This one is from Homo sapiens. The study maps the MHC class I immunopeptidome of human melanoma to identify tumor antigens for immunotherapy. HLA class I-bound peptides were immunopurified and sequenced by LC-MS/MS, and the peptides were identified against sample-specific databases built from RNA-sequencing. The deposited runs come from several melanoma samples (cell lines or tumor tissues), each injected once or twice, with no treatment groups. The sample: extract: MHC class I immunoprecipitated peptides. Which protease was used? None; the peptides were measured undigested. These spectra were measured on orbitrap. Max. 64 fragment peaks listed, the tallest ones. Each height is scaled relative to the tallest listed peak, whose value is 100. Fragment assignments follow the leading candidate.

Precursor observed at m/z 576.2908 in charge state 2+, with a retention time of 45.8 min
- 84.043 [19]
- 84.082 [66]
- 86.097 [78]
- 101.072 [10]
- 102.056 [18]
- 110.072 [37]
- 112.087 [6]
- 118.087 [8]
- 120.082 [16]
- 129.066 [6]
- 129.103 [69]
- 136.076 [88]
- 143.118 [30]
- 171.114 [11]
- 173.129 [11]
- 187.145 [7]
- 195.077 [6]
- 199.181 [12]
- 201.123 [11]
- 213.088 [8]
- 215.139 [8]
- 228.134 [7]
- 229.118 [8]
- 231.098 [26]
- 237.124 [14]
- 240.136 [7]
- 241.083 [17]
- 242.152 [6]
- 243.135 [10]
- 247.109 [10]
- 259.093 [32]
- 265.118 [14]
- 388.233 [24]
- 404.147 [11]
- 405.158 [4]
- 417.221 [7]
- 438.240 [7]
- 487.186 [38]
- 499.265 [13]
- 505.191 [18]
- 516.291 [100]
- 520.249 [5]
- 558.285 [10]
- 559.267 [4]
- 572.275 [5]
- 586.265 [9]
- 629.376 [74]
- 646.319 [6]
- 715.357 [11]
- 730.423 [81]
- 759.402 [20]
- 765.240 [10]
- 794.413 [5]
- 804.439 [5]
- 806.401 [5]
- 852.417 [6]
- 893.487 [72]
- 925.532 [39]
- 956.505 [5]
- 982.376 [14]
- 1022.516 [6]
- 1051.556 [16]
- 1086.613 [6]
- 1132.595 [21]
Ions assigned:
118.087: y1+
388.233: y3+
516.291: y4+
629.376: y5+
730.423: y6+
893.487: y7+
259.093: b2+
499.265: y4-NH3+
438.240: y7-H2O++
241.083: b2-H2O+
404.147: b3-H2O+
505.191: b4-H2O+
102.056: a1+
231.098: a2+
187.145: TI-CO internal
215.139: TI internal
237.124: YT-CO internal
242.152: IQ internal
247.109: YT-H2O internal
265.118: YT internal
84.043: imm(E-H2O)
86.097: imm(L/I)
101.072: imm(Q)
112.087: imm(R-NH3)
136.076: imm(Y)
Top candidate: EEYTIQNRV
Estimated confidence: 99%
Modified residues: none
Chemical formula: C49H78N14O18
Monoisotopic mass: 1150.5619 Da
Precursor mass error: +4.5 ppm
Share of listed intensity explained: 57%
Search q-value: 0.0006
Protein match: Cohesin subunit SA-1 (STAG1, Q8WVM7)
Protein's organism: Homo sapiens
Observed mass: 1150.567 Da
Residues whose order the peaks leave open: N7-R8